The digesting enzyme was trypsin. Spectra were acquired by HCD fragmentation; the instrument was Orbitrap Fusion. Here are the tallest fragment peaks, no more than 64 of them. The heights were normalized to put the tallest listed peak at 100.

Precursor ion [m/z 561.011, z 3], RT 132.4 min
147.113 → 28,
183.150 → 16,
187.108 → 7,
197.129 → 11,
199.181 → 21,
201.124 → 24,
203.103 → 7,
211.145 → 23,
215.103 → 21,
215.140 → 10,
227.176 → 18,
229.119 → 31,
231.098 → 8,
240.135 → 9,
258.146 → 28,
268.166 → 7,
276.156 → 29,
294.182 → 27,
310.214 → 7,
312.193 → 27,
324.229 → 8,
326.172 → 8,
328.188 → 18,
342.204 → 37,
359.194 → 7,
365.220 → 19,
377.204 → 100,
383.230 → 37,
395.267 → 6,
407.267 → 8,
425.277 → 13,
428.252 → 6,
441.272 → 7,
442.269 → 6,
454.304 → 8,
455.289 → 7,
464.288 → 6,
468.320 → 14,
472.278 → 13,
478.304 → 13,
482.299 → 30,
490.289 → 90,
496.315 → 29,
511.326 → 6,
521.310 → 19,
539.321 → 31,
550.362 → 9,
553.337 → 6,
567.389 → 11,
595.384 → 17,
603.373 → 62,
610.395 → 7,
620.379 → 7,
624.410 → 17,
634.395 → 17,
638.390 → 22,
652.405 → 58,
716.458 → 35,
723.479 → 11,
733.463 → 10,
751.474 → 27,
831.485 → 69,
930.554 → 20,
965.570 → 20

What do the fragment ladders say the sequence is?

The neutral mass calculated from the precursor m/z 561.011 and charge 3+ is 1680.011 Da.

y ions: C-terminus first, starting mass water plus a proton (19.018):
y1 147.113: +128.095 = K
y2 276.156: +129.043 = E
y3 377.204: +101.048 = T
y4 490.289: +113.085 = L/I
y5 603.373: +113.084 = L/I
y6 716.458: +113.085 = L/I
y7 831.485: +115.027 = D
y8 930.554: +99.069 = V
Subtracting the last y ion from MH+: 750.46 = residues not identified by this step

Beginning at a proton (1.007), read the b ions from the N-terminus:
b2 211.145: +210.138 = a gap that fits L/I + P (order open)
b3 324.229: +113.084 = L/I
b4 425.277: +101.048 = T
b5 496.315: +71.038 = A
b6 595.384: +99.069 = V
b7 652.405: +57.021 = G
b8 751.474: +99.069 = V
b10 965.570: +214.096 = a gap that fits D + V (order open)

These steps get as far as [gap 210.138]LTAVGVVDLLLTEK, leaving the gaps open. L stands for leucine or isoleucine, which have the same mass.

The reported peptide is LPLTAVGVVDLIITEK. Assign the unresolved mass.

Gap 210.138 -> LP (210.137)
Its calculated mass is 1680.007 Da, and the precursor gives 1680.011.

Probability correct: 98%
Annotated peaks:
147.113 → y(1)
276.156 → y(2)
377.204 → y(3)
490.289 → y(4)
603.373 → y(5)
716.458 → y(6)
831.485 → y(7)
930.554 → y(8)
211.145 → b(2)
324.229 → b(3)
425.277 → b(4)
496.315 → b(5)
595.384 → b(6)
652.405 → b(7)
751.474 → b(8)
965.570 → b(10)
258.146 → y(2)-H2O
359.194 → y(3)-H2O
472.278 → y(4)-H2O
407.267 → b(4)-H2O
478.304 → b(5)-H2O
634.395 → b(7)-H2O
733.463 → b(8)-H2O
183.150 → a(2)
468.320 → a(5)
567.389 → a(6)
624.410 → a(7)
723.479 → a(8)
187.108 → VD-CO internal
197.129 → LT-H2O internal
199.181 → LI-CO internal
201.124 → DL-CO internal
203.103 → TE-CO internal
215.103 → VD internal
215.140 → LT internal
227.176 → LI internal
229.119 → DL internal
231.098 → TE internal
294.182 → PLT-H2O internal
312.193 → PLT internal
328.188 → VDL internal
342.204 → DLI internal
383.230 → PLTA internal
441.272 → VDLI internal
455.289 → DLII internal
482.299 → PLTAV internal
539.321 → PLTAVG internal